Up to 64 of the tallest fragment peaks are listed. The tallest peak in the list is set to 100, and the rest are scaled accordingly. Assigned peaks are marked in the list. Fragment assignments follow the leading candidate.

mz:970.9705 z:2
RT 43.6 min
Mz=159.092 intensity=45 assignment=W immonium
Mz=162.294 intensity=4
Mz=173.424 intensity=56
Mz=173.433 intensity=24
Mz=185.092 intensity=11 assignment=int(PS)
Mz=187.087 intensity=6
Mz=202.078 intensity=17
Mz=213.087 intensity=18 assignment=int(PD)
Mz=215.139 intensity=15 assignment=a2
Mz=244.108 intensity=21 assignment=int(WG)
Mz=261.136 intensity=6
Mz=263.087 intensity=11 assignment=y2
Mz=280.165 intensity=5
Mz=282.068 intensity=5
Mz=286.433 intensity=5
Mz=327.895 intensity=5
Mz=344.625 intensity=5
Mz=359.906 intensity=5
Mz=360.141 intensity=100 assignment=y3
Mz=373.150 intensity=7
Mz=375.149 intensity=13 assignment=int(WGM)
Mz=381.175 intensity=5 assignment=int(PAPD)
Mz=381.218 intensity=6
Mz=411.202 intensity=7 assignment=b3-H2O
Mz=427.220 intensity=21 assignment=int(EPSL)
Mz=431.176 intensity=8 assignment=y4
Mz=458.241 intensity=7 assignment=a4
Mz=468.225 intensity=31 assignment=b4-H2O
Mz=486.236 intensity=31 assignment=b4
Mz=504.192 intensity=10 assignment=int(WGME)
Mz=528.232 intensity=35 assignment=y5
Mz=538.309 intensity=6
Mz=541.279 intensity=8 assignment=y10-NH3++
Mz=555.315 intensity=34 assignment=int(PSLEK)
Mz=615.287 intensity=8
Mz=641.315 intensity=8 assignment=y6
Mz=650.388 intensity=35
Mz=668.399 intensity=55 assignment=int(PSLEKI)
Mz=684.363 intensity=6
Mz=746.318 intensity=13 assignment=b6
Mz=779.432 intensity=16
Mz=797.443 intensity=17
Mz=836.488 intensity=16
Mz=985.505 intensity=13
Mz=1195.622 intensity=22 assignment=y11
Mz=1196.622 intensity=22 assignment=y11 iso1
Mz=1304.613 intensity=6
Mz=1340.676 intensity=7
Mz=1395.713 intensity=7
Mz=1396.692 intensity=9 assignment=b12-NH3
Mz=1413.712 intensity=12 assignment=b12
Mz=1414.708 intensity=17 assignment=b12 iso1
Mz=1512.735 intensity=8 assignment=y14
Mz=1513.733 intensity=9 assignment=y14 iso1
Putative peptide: EIWGMEPSLEKIPAPDE
Match confidence: 0.99
Molecular formula: C87H133N19O29S
Mass error: +1.4 ppm
Backbone bonds with an ion: 8 of 16
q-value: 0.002
Protein: Alpha-1,4 glucan phosphorylase (pygma, A0A1S3L2W8)
Precursor neutral mass: 1939.926 Da
Termini: one end was not made by the enzyme
Residues the ladder does not order: E1-W3, M5-E6, P7-K11, D16-E17

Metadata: The protein sample was treated with trypsin for digestion. MS instrument: Orbitrap Fusion | fragmentation: HCD.